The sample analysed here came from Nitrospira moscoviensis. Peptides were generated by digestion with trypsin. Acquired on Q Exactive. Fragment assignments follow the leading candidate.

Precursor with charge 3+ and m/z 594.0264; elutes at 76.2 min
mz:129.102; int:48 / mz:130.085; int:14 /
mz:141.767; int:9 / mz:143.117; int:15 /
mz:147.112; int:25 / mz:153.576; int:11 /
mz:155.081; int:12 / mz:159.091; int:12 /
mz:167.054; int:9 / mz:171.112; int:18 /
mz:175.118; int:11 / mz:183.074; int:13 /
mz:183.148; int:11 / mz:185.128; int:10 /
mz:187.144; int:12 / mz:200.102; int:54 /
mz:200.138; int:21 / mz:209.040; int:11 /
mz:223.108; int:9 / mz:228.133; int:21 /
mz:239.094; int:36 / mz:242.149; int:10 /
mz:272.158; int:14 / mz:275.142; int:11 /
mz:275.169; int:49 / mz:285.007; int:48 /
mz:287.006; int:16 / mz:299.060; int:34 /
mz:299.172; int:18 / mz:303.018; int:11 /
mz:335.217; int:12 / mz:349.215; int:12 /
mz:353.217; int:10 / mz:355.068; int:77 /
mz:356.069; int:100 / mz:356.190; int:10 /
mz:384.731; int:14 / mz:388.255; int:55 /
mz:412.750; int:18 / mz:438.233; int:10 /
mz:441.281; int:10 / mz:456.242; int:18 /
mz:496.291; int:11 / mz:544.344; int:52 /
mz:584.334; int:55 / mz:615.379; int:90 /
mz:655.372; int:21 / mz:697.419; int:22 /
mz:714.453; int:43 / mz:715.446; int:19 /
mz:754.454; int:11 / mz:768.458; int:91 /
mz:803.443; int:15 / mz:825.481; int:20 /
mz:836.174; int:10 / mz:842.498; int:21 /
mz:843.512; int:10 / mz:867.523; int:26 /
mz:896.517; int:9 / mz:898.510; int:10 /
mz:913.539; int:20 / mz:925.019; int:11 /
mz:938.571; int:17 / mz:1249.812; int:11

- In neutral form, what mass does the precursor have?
  1779.057 Da; that is (m/z − 1.00728) times 3.

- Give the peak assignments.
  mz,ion
147.11,y1
275.17,y3
388.26,y4
544.34,y6
615.38,y7
714.45,y8
842.50,y9
913.54,y10
185.13,b2
584.33,b6
697.42,b7
349.22,b7++
768.46,b8
384.73,b8++
867.52,b9
938.57,b10
129.10,y1-H2O
130.09,y1-NH3
200.14,y2-H2O
825.48,y9-NH3
896.52,y10-NH3
353.22,b4-NH3
143.12,internal-AV-CO
171.11,internal-AV
200.10,internal-AQ
228.13,internal-QV
242.15,internal-AVA
299.17,internal-VAQ
356.19,internal-QVAG

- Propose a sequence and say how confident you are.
  * IAKGDVLAVAQVAGVLGAK (0.99)

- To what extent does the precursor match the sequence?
  Theoretical m/z = 594.0279, thus error = -2.5 ppm.

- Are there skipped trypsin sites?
  1, on the C-terminal side of K3.

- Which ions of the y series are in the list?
  y1, y3, y4, y6, y7, y8, y9 and y10.

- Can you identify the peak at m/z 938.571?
  You are looking at b10 at m/z 938.571, which corresponds to the first 10 residues (IAKGDVLAVA), charge 1+.